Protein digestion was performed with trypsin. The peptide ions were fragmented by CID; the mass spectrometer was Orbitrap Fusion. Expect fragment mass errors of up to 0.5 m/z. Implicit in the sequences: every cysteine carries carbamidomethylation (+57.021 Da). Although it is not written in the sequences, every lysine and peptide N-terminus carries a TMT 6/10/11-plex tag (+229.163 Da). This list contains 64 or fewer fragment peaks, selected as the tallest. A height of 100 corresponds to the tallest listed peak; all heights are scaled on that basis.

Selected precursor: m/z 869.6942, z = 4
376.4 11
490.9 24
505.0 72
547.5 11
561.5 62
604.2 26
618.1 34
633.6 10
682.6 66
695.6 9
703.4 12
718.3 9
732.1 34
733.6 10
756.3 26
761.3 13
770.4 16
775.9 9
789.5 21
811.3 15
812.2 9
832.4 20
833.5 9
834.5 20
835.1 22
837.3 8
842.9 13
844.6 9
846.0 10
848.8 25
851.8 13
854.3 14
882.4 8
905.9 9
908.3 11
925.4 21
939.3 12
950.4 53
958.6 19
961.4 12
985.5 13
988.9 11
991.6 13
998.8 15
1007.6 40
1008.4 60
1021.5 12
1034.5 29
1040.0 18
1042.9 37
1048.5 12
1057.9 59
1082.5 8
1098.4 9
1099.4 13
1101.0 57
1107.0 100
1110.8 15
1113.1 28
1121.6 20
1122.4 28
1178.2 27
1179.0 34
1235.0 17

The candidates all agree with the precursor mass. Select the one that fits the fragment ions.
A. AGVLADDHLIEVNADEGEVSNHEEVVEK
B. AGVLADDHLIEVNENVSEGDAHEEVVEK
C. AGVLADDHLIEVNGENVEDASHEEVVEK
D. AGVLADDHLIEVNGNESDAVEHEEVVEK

Choice C, AGVLADDHLIEVNGENVEDASHEEVVEK. b and y ion matches: 25 for A, 26 for B, 28 for C and 26 for D.

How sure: 99%
What each peak is:
mz,ion
505.0,y2
604.2,y3
703.4,y4
832.4,y5
961.4,y6
1098.4,y7
950.4,y15++
1007.6,y16++
1178.2,y19++
756.3,b6
1008.4,b8
561.5,b9++
618.1,b10++
682.6,b11++
732.1,b12++
988.9,b17++
1110.8,b19++
1121.6,b9 or y18++
833.5,y5 13C